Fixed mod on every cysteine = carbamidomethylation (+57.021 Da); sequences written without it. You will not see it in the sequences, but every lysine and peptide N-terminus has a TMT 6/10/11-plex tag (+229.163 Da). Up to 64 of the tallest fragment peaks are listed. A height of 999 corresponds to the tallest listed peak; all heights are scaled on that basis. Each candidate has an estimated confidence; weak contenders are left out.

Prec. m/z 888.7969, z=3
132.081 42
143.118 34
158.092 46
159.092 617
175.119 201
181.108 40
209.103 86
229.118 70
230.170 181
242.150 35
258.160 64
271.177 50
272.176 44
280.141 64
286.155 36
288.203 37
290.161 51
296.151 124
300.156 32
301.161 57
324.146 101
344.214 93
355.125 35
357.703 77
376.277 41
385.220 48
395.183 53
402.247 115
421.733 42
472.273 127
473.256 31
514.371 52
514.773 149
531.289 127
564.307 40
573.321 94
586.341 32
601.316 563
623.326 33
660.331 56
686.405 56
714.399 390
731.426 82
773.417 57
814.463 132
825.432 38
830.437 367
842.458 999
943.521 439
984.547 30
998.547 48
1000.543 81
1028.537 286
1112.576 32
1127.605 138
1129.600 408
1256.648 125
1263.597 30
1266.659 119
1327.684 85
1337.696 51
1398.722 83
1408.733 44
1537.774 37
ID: NQELQWVEAAHWIGLEENLR (99%)
Modified residues: only the fixed ones; Precursor mass error: +1.1 ppm; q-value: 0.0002; Observed mass: 2663.369 Da; Order taken from the database: none
Matched peaks:
y1 175.119
y2 288.203
y3 402.247
y4 531.289
y5 660.331
y6 773.417
y7 830.437
y8 943.521
y9 1129.600
y10 1266.659
y11 1337.696
y12 1408.733
y13 1537.774
b1 344.214
b2 472.273
b3 601.316
b4 714.399
b5 842.458
b6 1028.537
b7 1127.605
b8 1256.648
b9 1327.684
b10 1398.722
y1-NH3 158.092
y2-NH3 271.177
y3-NH3 385.220
y9-NH3 1112.576
b5-NH3 825.432
a3 573.321
a4 686.405
a5 814.463
a6 1000.543
int AH-CO 181.108
int AH 209.103
int VE 229.118
int LQ 242.150
int WV-CO 258.160
int AAH 280.141
int WV 286.155
int HW-CO 296.151
int VEA 300.156
int HW 324.146
int AHW 395.183
imm. W 159.092
whole tag 230.170

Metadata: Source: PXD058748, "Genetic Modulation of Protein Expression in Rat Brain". Sample: Rattus norvegicus. Sample conditions: material: whole brain. Digested with trypsin. Instrument: Orbitrap Fusion (fragmentation by HCD).